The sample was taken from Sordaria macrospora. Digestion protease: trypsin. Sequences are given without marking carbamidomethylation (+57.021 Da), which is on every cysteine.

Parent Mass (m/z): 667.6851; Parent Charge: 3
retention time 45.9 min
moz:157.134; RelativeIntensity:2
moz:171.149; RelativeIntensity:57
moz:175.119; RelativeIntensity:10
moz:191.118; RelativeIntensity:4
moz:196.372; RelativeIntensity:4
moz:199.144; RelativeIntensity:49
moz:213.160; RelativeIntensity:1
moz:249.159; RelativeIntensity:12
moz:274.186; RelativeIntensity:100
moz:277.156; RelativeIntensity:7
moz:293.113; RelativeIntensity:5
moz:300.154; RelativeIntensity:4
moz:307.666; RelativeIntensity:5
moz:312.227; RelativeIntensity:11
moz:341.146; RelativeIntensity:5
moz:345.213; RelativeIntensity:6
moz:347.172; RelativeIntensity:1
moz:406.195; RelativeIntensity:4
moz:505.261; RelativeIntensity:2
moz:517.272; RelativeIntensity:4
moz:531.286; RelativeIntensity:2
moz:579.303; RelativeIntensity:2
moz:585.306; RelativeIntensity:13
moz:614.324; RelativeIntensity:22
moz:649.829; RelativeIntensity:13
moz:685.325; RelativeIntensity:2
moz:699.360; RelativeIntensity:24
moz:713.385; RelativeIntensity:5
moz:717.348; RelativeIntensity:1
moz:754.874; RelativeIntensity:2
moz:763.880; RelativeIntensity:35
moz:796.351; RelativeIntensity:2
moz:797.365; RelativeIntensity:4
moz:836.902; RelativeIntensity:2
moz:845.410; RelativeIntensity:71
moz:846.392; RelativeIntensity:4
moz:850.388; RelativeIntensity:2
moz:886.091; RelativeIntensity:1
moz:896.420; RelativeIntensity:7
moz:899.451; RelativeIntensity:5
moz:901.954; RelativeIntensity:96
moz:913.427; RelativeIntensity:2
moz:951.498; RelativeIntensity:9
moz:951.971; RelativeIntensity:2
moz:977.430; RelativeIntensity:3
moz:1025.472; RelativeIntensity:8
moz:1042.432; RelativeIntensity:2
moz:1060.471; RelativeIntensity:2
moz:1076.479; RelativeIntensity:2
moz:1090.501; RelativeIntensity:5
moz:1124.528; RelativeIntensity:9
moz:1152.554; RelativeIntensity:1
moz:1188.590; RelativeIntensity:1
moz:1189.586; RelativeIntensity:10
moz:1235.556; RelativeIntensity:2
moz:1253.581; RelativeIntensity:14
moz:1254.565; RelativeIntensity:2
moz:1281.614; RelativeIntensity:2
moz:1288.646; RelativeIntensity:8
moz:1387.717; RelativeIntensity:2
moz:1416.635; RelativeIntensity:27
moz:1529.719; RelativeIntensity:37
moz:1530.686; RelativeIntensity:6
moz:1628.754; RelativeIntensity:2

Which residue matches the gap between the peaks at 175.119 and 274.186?
The separation is 99.067, consistent with valine (V) at residue mass 99.068.

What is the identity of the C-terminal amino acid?
R = arginine.

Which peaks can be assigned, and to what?
175.119 [y1 +R], 274.186 [y2 +V], 517.272 [y5 +GAD], 614.324 [y6 +P], 307.666 [y6^2], 713.385 [y7 +V], 899.451 [y9 +GE], 585.306 [y12^2 +GGR], 649.829 [y13^2 +E], 699.360 [y14^2 +V], 763.880 [y15^2 +E], 845.410 [y16^2 +Y], 901.954 [y17^2 +L], 199.144 [b2 +VV], 312.227 [b3 +L], 1288.646 [b12], 1387.717 [b13 +V], 1281.614 [y13-NH3], 754.874 [y15-H2O^2], 836.902 [y16-NH3^2], 171.149 [a2], 213.160 [int. VL], 249.159 [int. LY-CO], 277.156 [int. LY], 293.113 [int. YE], 341.146 [int. PGAD], 406.195 [int. LYE], 505.261 [int. VLYE]

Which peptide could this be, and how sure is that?
  VVLYEVEGGRGEVPGADVR (confidence 0.99)

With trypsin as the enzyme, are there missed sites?
missed=1; after R10.

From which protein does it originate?
Threonylcarbamoyl-AMP synthase (SMACR_05828, A0A8S8ZKK2), residues 307 to 325.